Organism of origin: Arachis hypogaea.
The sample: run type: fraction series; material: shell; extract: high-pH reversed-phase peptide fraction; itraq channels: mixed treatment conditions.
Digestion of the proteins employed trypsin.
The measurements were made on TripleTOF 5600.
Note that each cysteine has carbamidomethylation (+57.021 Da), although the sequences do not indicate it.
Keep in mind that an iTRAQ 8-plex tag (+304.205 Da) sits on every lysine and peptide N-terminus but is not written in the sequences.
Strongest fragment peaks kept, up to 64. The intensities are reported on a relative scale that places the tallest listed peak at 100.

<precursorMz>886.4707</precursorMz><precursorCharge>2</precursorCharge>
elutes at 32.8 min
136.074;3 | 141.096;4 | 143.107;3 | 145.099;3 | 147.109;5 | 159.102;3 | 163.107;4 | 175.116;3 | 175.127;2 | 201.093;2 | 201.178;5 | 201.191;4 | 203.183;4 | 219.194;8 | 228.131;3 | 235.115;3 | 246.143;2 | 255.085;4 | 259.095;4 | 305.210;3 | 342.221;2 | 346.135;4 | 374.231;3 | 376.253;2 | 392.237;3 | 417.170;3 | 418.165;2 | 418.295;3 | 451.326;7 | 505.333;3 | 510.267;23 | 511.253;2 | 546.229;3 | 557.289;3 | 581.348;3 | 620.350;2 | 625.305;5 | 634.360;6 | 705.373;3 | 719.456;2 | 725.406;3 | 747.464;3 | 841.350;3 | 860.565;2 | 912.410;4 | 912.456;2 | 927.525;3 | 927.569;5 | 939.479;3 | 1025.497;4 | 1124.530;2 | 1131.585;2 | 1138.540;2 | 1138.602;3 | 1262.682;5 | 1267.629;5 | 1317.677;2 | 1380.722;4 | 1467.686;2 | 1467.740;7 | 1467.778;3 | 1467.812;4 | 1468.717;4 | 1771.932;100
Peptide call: SLELIASEN[Deamidated]FTSR (confident)
Formula: C70[13C]7H126N19[15N]O27
Precursor error: -2.1 ppm
Intensity explained: 21%
Backbone bonds with an ion: 8 of 12
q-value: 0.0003
Precursor neutral mass: 1770.927 Da
Stretches of unproven order: A6-E8, F10-S12
Ions assigned: 175.116 (y1) | 392.237 (b1) | 505.333 (b2) | 510.267 (y4) | 625.305 (y5) | 634.360 (b3) | 747.464 (b4) | 912.410 (y8) | 1025.497 (y9) | 1138.602 (y10) | 1262.682 (b9) | 1267.629 (y11) | 1380.722 (y12)